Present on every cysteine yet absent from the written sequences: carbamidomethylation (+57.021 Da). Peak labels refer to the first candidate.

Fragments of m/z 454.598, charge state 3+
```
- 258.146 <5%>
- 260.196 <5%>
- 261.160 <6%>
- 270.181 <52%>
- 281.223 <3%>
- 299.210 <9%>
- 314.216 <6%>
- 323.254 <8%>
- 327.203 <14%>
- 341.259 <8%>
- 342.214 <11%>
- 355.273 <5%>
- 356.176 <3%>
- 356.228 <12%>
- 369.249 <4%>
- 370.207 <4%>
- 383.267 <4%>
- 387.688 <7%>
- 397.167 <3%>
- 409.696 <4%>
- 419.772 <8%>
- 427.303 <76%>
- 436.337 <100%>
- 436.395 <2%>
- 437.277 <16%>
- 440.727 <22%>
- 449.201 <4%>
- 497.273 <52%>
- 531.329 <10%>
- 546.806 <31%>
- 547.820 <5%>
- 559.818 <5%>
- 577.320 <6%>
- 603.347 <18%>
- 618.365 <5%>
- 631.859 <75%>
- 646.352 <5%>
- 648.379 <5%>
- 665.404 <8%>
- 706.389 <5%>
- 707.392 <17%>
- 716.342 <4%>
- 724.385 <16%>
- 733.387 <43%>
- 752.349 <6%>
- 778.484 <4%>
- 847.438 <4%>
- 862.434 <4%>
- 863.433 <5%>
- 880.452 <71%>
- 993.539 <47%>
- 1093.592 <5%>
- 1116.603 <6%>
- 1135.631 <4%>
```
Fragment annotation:
mz,ion
531.329,y4
646.352,y5 +D
733.387,y6 +S
880.452,y7 +F
440.727,y7++
993.539,y8 +L
497.273,y8++
546.806,y9++ +V
603.347,y10++ +L
631.859,y11++ +G
270.181,b3 +VGL
369.249,b4 +V
258.146,y2-H2O
862.434,y7-H2O
863.433,y7-NH3
261.160,internal LF
383.267,internal GLVL
Possible sequences:
- VGLVLFSDRVEK, almost certain
PTMs: none
Formula: C62H104N16O18
Monoisotopic mass: 1360.7715 Da
Taxon: Myxococcus xanthus
Precursor neutral mass: 1360.772 Da

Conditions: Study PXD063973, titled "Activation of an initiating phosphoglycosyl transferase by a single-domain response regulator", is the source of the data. Species sampled: Myxococcus xanthus DK 1622. Experimental condition: strain: DK1622 background; material: cells. Digested with trypsin. Instrument used: Orbitrap Exploris 480. Fragmentation used: HCD.